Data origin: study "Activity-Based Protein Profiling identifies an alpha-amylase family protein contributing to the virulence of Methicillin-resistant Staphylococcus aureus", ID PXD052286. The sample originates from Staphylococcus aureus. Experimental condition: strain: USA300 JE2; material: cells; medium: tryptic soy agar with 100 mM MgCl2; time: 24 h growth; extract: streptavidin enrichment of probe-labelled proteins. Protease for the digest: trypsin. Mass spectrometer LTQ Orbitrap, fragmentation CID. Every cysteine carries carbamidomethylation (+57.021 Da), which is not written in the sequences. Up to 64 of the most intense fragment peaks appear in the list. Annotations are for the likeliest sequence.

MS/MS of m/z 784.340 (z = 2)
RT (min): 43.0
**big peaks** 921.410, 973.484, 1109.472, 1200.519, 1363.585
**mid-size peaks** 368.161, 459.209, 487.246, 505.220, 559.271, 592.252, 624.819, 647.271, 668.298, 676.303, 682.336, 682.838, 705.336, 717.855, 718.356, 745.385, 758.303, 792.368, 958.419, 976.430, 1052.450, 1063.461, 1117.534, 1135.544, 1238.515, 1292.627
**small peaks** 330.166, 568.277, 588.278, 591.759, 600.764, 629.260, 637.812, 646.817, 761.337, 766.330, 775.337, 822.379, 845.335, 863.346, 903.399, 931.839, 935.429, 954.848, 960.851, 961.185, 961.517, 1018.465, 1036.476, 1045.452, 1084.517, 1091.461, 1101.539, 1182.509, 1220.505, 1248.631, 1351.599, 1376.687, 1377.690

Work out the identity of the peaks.
368.161: y2 | 505.220: y3 | 592.252: y4 | 705.336: y5 | 792.368: y6 | 921.410: y7 | 1052.450: y8 | 1109.472: y9 | 1238.515: y10 | 1351.599: y11 | 676.303: y11++ | 330.166: b3 | 459.209: b4 | 647.271: b6 | 863.346: b8 | 976.430: b9 | 1063.461: b10 | 1200.519: b11 | 600.764: b11++ | 1363.585: b12 | 903.399: y7-H2O | 1091.461: y9-H2O | 1220.505: y10-H2O | 629.260: b6-H2O | 758.303: b7-H2O | 845.335: b8-H2O | 958.419: b9-H2O | 1045.452: b10-H2O | 1182.509: b11-H2O | 591.759: b11-H2O++ | 775.337: parent-H2O++

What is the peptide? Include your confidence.
TDIEGMESLSHYW
ID confidence: high

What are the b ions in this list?
b3, b4, b6, b8, b9, b10, b11 and b12.